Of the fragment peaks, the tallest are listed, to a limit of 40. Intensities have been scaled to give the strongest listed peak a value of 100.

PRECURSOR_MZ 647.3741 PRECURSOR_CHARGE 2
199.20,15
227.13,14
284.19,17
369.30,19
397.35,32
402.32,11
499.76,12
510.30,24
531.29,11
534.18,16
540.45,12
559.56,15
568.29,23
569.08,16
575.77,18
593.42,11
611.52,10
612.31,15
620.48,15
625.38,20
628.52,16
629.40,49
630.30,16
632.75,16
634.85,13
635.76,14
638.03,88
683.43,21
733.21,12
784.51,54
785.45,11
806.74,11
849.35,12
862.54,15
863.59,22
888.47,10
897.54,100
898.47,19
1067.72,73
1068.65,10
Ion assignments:
mz,ion
612.31,y5
683.43,y6
784.51,y7
897.54,y8
1067.72,y10
227.13,b2
284.19,b3
397.35,b4
510.30,b5
611.52,b6
593.42,b6-H2O
199.20,a2
369.30,a4
638.03,parent-H2O^2
785.45,y7 M+1
898.47,y8 M+1
1068.65,y10 M+1
ID: LLGIITANYSTK
Probability: 99%
Modified residues: none; Share of listed intensity explained: 59%; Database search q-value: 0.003; Observed mass: 1292.734 Da; Residues whose order the peaks leave open: N8-K12

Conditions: Sample conditions: organism: Homo sapiens; material: ancient dental calculus; protein fraction: insoluble (GuHCl). Proteins were cut into peptides with trypsin. Fragment m/z values are accurate only to about 0.5.